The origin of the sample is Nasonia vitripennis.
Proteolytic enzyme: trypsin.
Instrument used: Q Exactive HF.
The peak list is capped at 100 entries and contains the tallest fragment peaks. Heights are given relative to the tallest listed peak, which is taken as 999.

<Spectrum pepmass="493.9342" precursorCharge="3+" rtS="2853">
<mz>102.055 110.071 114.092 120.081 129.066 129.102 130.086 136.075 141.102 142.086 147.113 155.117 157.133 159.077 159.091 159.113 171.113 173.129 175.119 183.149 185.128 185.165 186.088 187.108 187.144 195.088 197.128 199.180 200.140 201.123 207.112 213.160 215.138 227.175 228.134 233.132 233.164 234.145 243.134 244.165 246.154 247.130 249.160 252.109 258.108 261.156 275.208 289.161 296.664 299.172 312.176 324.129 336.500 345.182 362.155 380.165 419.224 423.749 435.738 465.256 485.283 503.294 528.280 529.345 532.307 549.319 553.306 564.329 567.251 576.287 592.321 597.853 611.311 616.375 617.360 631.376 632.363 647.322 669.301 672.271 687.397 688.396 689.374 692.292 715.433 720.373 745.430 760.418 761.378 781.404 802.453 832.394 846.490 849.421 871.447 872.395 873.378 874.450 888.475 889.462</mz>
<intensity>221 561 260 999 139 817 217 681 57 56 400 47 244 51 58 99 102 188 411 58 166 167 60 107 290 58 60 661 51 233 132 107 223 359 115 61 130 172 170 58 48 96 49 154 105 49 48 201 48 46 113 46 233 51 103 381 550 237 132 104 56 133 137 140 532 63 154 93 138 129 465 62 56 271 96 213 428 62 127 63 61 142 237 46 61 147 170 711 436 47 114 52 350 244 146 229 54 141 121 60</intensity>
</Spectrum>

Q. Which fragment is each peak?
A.
y1	147.113
y2	234.145
y4	419.224
y5	532.307
y6	631.376
y7	760.418
y8	888.475
b2	252.109
b3	380.165
b4(2+)	247.130
b5	592.321
b5(2+)	296.664
b6	720.373
b7	849.421
y1-H2O	129.102
y1-NH3	130.086
y8-NH3	871.447
y8-H2O(2+)	435.738
b3-H2O	362.155
b7-NH3	832.394
LGQ internal	299.172
immonium E	102.055
immonium H	110.071

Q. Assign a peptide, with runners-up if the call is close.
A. HNQLVQEVLGQSK - 0.99

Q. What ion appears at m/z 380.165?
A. m/z 380.165 is b3: the first 3 residues (HNQ), charge 1+.

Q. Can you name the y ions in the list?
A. y1, y2, y4, y5, y6, y7 and y8.

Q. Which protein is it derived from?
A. Cullin-2 (100114184, A0A7M7Q3V9), residues 703 to 715.

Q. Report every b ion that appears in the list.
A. b2, b3, b4, b5, b6 and b7.